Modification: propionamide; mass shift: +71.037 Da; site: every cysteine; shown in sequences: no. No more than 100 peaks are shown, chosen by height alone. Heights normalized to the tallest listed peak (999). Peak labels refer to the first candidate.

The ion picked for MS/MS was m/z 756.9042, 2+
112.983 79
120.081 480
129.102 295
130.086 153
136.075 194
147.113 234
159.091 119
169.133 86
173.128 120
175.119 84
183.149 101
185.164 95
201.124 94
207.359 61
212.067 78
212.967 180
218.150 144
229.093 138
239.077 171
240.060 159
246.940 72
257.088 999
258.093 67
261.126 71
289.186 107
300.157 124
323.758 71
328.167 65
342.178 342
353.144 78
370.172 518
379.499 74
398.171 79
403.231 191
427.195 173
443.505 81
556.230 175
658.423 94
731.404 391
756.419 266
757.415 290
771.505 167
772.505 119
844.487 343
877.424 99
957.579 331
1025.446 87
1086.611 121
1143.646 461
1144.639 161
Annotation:
147.113: y1 +K
218.150: y2 +A
289.186: y3 +A
403.231: y4 +N
731.404: y7 +NTL
844.487: y8 +I
957.579: y9 +L
1086.611: y10 +E
1143.646: y11 +G
257.088: b2 +[Formyl]-NN
370.172: b3 +L
427.195: b4 +G
556.230: b5 +E
129.102: y1-18
130.086: y1-17
201.124: y2-17
239.077: b2-18
240.060: b2-17
353.144: b3-17
229.093: a2
342.178: a3
300.157: internal LGE
258.093: b2 isotope
Best hit: [Formyl]-NNLGELINTLNAAK
Certainty: probable
Chemical formula: C64H109N19O23 | Theoretical neutral mass: 1511.7944 Da | Measured neutral mass: 1511.794 Da

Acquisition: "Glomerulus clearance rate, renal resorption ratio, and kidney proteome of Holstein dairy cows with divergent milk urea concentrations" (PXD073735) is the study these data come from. Sample from Bos taurus. Sample details: strain: German Holstein; material: kidney cortex and medulla; medium: total mixed ration, 15% crude protein. The peptides result from digestion with trypsin. MS used: Q Exactive HF.